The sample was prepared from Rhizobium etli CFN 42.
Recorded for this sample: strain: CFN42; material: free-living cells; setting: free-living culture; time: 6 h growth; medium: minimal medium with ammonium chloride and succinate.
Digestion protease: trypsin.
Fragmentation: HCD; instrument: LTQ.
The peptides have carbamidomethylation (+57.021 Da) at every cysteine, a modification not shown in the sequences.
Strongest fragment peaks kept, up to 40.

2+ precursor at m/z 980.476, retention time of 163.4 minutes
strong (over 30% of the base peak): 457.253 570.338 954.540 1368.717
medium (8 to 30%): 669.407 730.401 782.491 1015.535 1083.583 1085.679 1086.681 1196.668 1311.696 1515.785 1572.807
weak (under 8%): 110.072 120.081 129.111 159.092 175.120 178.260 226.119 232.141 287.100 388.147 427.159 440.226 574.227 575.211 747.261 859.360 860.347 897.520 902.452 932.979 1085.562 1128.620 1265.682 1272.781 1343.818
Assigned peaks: y1 +R (175.120), y2 +G (232.141), y4 +PQ (457.253), y5 +L (570.338), y6 +V (669.407), y7 +L (782.491), y8 +D (897.520), y9 +G (954.540), y10 +E (1083.583), y11 +L (1196.668), y12 +D (1311.696), y13 +G (1368.717), y14 +F (1515.785), y15 +G (1572.807), b3 +DGN (287.100), b4 +T (388.147), y4-17 (440.226), b5-18 (427.159), b6-18 (574.227), b6-17 (575.211), b8-17 (747.261), b9-18 (859.360), b9-17 (860.347), int PQ (226.119), immonium F (120.081)
Assignment: DGNTGFGDLEGDLVLPQGR
Certainty: 99%
Modified residues: none
Theoretical neutral mass: 1958.9334 Da
Bond coverage: 15 of 18
Protein: Probable membrane-bound lytic murein transglycosylase protein (RHE_CH02869, Q2K699)
Protein positions: 282-300
Protein's organism: Rhizobium etli
Precursor neutral mass: 1958.937 Da